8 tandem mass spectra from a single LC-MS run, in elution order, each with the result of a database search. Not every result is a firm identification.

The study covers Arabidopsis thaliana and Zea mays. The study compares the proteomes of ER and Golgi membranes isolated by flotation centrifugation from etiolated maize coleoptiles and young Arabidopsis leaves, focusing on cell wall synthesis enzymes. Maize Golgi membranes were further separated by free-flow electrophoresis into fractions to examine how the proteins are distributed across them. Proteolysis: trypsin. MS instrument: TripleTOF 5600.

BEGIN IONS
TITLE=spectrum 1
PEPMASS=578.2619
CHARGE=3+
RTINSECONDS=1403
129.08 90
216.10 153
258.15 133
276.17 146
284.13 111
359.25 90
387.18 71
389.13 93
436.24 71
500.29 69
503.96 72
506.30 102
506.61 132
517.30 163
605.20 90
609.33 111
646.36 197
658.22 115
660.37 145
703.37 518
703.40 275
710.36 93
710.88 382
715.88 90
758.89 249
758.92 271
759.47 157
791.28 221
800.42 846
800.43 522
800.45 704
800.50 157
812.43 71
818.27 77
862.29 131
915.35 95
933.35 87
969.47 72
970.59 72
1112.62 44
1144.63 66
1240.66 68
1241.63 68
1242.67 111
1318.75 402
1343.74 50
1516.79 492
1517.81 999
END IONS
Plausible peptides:
- TDSDADADAAPGESAALR | 90%
Assignments: 359.25 -> y3, 389.13 -> int(DSDA), 436.24 -> y9++, 500.29 -> y5-NH3, 517.30 -> y5, 605.20 -> b6, 646.36 -> y6, 658.22 -> b7-H2O, 703.37 -> y7, 791.28 -> b8, 800.42 -> y8, 862.29 -> b9, 915.35 -> b10-H2O, 933.35 -> b10

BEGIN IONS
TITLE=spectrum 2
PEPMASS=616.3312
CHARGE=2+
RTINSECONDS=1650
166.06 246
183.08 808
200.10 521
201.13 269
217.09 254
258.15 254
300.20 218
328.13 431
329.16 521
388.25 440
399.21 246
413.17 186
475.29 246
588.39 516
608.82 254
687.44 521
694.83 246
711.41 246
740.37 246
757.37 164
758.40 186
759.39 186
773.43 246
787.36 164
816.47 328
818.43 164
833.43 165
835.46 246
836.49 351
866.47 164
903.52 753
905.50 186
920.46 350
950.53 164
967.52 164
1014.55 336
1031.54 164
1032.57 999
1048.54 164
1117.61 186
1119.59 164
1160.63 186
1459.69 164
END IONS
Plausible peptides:
- AQESEVLSLQK | 99%
Assignments: 183.08 -> b2-NH3, 200.10 -> b2, 258.15 -> y2-NH3, 300.20 -> int(VLS), 388.25 -> y3, 475.29 -> y4, 588.39 -> y5, 687.44 -> y6, 740.37 -> b7-NH3, 757.37 -> b7, 816.47 -> y7, 903.52 -> y8, 1014.55 -> y9-H2O, 1032.57 -> y9, 1160.63 -> y10

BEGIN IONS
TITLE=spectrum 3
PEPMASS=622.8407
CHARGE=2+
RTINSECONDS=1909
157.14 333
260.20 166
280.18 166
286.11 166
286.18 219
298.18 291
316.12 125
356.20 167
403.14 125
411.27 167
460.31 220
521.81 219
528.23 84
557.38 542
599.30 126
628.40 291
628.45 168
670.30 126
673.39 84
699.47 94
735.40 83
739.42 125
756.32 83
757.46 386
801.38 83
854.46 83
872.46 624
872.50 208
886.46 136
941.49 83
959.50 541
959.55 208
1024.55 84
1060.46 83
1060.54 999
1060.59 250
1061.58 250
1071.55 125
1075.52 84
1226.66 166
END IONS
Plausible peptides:
- ALTSDEAPSLIK | 99%
Assignments: 157.14 -> a2, 260.20 -> y2, 286.18 -> b3, 298.18 -> int(PSL), 316.12 -> int(DEA), 403.14 -> int(SDEA), 460.31 -> y4, 557.38 -> y5, 628.40 -> y6, 670.30 -> b7-H2O, 739.42 -> y7-H2O, 757.46 -> y7, 854.46 -> y8-H2O, 872.46 -> y8, 941.49 -> y9-H2O, 959.50 -> y9, 1060.54 -> y10

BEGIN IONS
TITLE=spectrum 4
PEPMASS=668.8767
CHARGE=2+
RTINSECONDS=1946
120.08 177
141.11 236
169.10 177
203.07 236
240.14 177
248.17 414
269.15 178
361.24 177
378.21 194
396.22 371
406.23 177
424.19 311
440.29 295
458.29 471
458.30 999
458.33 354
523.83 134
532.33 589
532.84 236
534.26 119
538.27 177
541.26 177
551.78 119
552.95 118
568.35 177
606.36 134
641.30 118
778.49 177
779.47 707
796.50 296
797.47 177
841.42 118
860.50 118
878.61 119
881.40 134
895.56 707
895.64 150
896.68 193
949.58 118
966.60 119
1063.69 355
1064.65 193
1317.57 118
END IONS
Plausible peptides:
- SDAPAVQPIPLTK | 90%
Assignments: 169.10 -> int(AP), 203.07 -> b2, 248.17 -> y2, 361.24 -> y3, 396.22 -> int(PAVQ), 424.19 -> b5-H2O, 440.29 -> y4-H2O, 458.30 -> y4, 523.83 -> y10-NH3++, 532.33 -> y10++, 541.26 -> b6, 606.36 -> int(PAVQPI), 778.49 -> y7-H2O, 779.47 -> y7-NH3, 796.50 -> y7, 895.56 -> y8, 949.58 -> y9-NH3, 966.60 -> y9, 1063.69 -> y10

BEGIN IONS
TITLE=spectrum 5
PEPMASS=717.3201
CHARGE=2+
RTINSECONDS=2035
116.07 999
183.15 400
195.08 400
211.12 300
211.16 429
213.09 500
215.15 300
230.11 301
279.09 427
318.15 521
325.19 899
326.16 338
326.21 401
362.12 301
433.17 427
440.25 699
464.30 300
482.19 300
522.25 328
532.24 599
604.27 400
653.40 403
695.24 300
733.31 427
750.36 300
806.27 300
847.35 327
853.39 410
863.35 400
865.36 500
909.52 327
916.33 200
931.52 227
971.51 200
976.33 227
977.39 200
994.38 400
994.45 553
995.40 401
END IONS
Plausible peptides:
- AVM(+15.99)MTAEDEPLNP | 75%
- AVMM(+15.99)TAEDEPLNP | 10%
Assignments, taking the likeliest candidate: 116.07 -> y1, 213.09 -> y2-NH3, 230.11 -> y2, 318.15 -> b3, 325.19 -> y3-H2O, 326.16 -> y3-NH3, 440.25 -> y4, 532.24 -> b5-H2O, 847.35 -> b8-H2O, 865.36 -> b8, 994.38 -> b9

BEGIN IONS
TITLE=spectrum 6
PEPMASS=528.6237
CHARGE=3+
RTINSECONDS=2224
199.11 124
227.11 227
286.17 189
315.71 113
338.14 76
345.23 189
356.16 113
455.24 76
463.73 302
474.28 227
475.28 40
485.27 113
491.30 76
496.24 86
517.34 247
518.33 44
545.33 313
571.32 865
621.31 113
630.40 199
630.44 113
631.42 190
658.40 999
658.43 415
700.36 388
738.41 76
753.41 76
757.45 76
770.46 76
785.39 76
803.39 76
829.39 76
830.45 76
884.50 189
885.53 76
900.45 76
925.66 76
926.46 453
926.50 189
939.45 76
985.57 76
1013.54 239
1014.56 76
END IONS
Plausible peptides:
- GRIFALPEEPEVAR | 99%
Assignments: 286.17 -> y5++, 345.23 -> y3, 463.73 -> y8++, 474.28 -> b4, 545.33 -> b5, 571.32 -> y5, 658.40 -> b6, 700.36 -> y6, 738.41 -> b7-NH3, 829.39 -> y7, 884.50 -> b8, 926.46 -> y8, 1013.54 -> b9

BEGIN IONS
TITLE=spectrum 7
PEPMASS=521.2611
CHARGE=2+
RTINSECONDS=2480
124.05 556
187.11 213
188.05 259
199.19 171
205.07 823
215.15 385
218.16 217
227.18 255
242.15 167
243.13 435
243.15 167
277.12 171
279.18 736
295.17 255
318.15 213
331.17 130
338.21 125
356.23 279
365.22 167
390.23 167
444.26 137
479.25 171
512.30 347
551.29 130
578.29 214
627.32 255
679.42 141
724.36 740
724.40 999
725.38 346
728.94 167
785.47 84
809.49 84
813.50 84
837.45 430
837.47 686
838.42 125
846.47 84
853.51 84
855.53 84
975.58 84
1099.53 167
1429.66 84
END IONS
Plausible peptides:
- GM(+15.99)LPDFFAK | 99%
Assignments: 205.07 -> b2, 218.16 -> y2, 318.15 -> b3, 365.22 -> y3, 512.30 -> y4, 627.32 -> y5, 837.45 -> y7

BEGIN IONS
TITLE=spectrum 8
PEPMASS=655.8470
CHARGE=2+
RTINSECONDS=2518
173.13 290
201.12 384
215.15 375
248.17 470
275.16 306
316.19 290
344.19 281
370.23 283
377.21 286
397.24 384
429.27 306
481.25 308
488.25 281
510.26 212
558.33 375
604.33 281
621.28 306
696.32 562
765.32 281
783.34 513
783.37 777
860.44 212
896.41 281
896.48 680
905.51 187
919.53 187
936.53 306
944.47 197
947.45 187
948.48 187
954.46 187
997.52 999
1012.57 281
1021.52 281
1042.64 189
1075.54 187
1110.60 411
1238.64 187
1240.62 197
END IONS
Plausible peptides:
- SLLTISGEFDTK | 99%
Assignments: 173.13 -> a2, 201.12 -> b2, 248.17 -> y2, 397.24 -> b4-H2O, 510.26 -> y4, 621.28 -> y5-H2O, 696.32 -> y6, 765.32 -> y7-H2O, 783.34 -> y7, 896.41 -> y8, 948.48 -> b9, 997.52 -> y9, 1110.60 -> y10